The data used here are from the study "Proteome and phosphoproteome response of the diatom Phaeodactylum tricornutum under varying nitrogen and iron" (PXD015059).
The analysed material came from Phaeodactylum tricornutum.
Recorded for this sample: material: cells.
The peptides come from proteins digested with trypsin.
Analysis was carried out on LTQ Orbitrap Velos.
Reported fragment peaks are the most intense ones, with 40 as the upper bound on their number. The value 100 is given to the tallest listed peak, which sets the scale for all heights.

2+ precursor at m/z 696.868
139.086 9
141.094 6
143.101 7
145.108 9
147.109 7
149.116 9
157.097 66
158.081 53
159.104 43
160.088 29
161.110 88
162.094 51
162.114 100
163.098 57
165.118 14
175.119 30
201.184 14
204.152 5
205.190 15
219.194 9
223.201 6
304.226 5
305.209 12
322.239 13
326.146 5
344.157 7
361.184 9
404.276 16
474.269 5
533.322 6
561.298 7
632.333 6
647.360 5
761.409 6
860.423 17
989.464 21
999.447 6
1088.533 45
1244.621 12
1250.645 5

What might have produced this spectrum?
  [iTRAQ8plex]-VENNASIGER	0.99

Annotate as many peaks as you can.
175.119: y1
361.184: y3
474.269: y4
561.298: y5
632.333: y6
860.423: y8
989.464: y9
404.276: b1
533.322: b2
647.360: b3
761.409: b4
344.157: y3-17